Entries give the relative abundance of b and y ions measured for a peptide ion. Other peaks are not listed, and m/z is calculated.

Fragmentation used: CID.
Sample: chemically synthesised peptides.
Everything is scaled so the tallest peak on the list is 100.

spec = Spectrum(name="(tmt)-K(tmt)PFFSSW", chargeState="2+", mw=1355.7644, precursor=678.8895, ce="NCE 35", ms2={
    1152.682: (3, "b6"),
    1065.650: (7, "b5"),
    978.618: (9, "b4"),
    831.549: (6, "b3"),
    770.351: (39, "y6"),
    587.428: (100, "b1"),
    576.845: (60, "b6(2+)"),
    533.328: (86, "b5(2+)"),
    526.230: (4, "y4"),
    489.812: (49, "b4(2+)"),
    379.161: (1, "y3"),
    292.129: (6, "y2"),
    205.097: (2, "y1")
})

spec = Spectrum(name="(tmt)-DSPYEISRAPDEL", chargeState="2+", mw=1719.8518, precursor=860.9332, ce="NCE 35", ms2={
    1376.669: (14, "y12"),
    1289.637: (8, "y11"),
    1248.642: (1, "b9"),
    1177.605: (2, "b8"),
    1029.521: (4, "y9"),
    1021.504: (3, "b7"),
    934.472: (7, "b6"),
    900.479: (9, "y8"),
    821.388: (14, "b5"),
    795.386: (22, "b12(2+)"),
    787.394: (6, "y7"),
    730.865: (100, "b11(2+)"),
    700.362: (1, "y6"),
    692.345: (3, "b4"),
    673.351: (2, "b10(2+)"),
    624.825: (5, "b9(2+)"),
    589.306: (13, "b8(2+)"),
    544.261: (1, "y5"),
    473.224: (3, "y4"),
    432.229: (6, "b2"),
    345.197: (13, "b1")
})

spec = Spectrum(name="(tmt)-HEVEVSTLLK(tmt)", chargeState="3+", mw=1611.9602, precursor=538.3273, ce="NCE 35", ms2={
    823.451: (3, "b5"),
    790.524: (3, "y5"),
    724.383: (3, "b4"),
    703.492: (3, "y4"),
    619.353: (91, "b9(2+)"),
    602.444: (11, "y3"),
    562.811: (67, "b8(2+)"),
    506.269: (16, "b7(2+)"),
    489.360: (100, "y2"),
    455.745: (7, "b6(2+)"),
    412.229: (12, "b5(2+)"),
    376.276: (56, "y1"),
    362.695: (3, "b4(2+)"),
    352.249: (1, "y4(2+)")
})

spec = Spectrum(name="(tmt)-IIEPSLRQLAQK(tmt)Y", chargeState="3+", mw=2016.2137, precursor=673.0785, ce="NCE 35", ms2={
    979.577: (6, "y6"),
    882.550: (4, "b6"),
    851.519: (5, "y5"),
    837.991: (34, "y12(2+)"),
    781.449: (7, "y11(2+)"),
    769.466: (4, "b5"),
    739.948: (5, "b11(2+)"),
    738.435: (10, "y4"),
    716.927: (100, "y10(2+)"),
    640.400: (2, "b9(2+)"),
    624.885: (2, "y8(2+)"),
    585.381: (34, "b3"),
    583.858: (3, "b8(2+)"),
    539.339: (5, "y2"),
    519.829: (8, "b7(2+)"),
    456.338: (7, "b2"),
    343.254: (9, "b1")
})

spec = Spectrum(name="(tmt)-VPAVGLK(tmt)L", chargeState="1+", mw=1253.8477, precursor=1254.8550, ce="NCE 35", ms2={
    1123.760: (26, "b7"),
    926.624: (100, "y7"),
    766.502: (5, "b6"),
    758.534: (7, "y5"),
    659.465: (10, "y4"),
    653.418: (3, "b5"),
    602.444: (2, "y3"),
    596.397: (4, "b4"),
    497.328: (2, "b3"),
    489.360: (5, "y2")
})

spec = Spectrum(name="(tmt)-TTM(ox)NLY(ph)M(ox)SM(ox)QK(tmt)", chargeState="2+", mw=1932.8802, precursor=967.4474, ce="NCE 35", ms2={
    1603.677: (7, "y10"),
    1558.619: (12, "b10"),
    1502.629: (8, "y9"),
    1430.560: (9, "b9"),
    1355.594: (21, "y8"),
    1283.525: (2, "b8"),
    1241.551: (15, "y7"),
    1196.493: (9, "b7"),
    1128.467: (20, "y6"),
    1049.458: (18, "b6"),
    885.437: (100, "y5"),
    806.428: (25, "b5"),
    802.342: (3, "y10(2+)"),
    738.402: (14, "y4"),
    693.344: (20, "b4"),
    678.301: (1, "y8(2+)"),
    651.370: (10, "y3"),
    579.301: (22, "b3"),
    504.334: (24, "y2"),
    443.222: (1, "y5(2+)"),
    432.266: (19, "b2"),
    376.276: (29, "y1"),
    331.218: (14, "b1")
})